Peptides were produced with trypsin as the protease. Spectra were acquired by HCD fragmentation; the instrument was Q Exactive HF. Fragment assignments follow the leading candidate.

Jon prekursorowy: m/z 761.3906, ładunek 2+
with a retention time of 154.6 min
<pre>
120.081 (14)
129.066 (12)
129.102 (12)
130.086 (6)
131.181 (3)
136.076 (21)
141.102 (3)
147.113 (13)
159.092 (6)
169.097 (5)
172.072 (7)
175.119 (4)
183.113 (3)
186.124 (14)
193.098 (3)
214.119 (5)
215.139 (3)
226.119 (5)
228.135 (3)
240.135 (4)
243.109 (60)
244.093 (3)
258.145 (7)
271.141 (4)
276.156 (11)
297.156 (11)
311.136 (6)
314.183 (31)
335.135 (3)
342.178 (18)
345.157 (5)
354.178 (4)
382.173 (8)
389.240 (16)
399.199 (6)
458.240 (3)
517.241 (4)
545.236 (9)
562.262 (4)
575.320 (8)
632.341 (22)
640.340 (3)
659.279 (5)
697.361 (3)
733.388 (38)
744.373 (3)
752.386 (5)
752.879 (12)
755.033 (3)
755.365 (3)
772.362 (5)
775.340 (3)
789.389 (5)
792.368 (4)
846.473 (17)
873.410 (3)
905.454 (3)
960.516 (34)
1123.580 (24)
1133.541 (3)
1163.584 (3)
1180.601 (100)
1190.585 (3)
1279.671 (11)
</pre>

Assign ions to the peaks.
147.11,y1 +K
276.16,y2 +E
389.24,y3 +L
575.32,y4 +W
632.34,y5 +G
733.39,y6 +T
846.47,y7 +I
960.52,y8 +N
1123.58,y9 +Y
1180.60,y10 +G
1279.67,y11 +V
640.34,y11 2+
697.36,y12 2+ +N
129.07,b2 +AG
243.11,b3 +N
342.18,b4 +V
399.20,b5 +G
562.26,b6 +Y
789.39,b8 +NI
1133.54,b11 +TGW
129.10,y1-H2O
130.09,y1-NH3
258.15,y2-H2O
1163.58,y10-NH3
382.17,b5-NH3
545.24,b6-NH3
659.28,b7-NH3
772.36,b8-NH3
873.41,b9-NH3
314.18,a4
752.39,p-H2O 2+
752.88,p-NH3 2+
172.07,GN internal
186.12,NV-CO internal
214.12,NV internal
215.14,IT internal
228.14,NI internal
271.14,GNV internal
335.14,GYN internal
345.16,TGW internal
458.24,ITGW internal
136.08,Y immonium
159.09,W immonium

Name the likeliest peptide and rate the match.
AGNVGYNITGWLEK
Estimated confidence: very high, 99%